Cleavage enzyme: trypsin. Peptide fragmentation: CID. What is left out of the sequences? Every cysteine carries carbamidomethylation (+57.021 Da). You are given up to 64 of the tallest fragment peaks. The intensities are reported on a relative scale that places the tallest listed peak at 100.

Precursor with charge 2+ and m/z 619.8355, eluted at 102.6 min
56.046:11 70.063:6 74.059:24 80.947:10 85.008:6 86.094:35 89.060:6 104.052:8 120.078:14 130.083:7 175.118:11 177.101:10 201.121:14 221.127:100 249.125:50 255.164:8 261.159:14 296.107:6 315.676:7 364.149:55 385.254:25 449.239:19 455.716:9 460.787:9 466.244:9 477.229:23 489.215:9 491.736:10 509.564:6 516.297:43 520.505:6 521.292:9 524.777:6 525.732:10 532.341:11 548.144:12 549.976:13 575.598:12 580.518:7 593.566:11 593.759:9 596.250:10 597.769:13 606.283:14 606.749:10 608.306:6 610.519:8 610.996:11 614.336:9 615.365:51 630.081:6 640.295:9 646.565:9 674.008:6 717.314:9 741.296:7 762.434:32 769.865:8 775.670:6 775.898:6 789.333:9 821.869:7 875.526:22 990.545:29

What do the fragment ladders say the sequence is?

At charge 2+, a precursor m/z of 619.8355 gives a neutral mass of 1237.656 Da.

y series read C-terminus first; origin at water plus a proton (19.018):
y1 175.118: +156.100 = R
y3 385.254: +210.136 = a gap that fits L/I + P (order open)
y4 516.297: +131.043 = M
y5 615.365: +99.068 = V
y6 762.434: +147.069 = F
y7 875.526: +113.092 = L/I
y8 990.545: +115.019 = D
Taking the last y ion from MH+ leaves 248.12 = a gap that fits F + T (order open)

b-ion series, N-terminus onward, starting at 1.007 (a proton):
b2 249.125: +248.118 = a gap that fits F + T (order open)
b3 364.149: +115.024 = D
b4 477.229: +113.080 = L/I

That gives [248.118]DLFVM[210.136]R; these steps do not settle the rest. L is written for L/I.

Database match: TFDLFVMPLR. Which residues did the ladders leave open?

TF accounts for the 248.118 gap (calc. 248.116).
PL accounts for the 210.136 gap (calc. 210.137).
Total: 1237.653 Da calculated, 1237.656 Da from the precursor.

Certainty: 99%
Annotation: 175.118: y1 +R, 385.254: y3 +PL, 516.297: y4 +M, 615.365: y5 +V, 762.434: y6 +F, 875.526: y7 +L, 990.545: y8 +D, 249.125: b2 +TF, 364.149: b3 +D, 477.229: b4 +L, 606.283: b5-H2O, 74.059: a1, 221.127: a2, 449.239: a4, 261.159: int(LF), 70.063: immonium P, 86.094: immonium L/I, 104.052: immonium M, 120.078: immonium F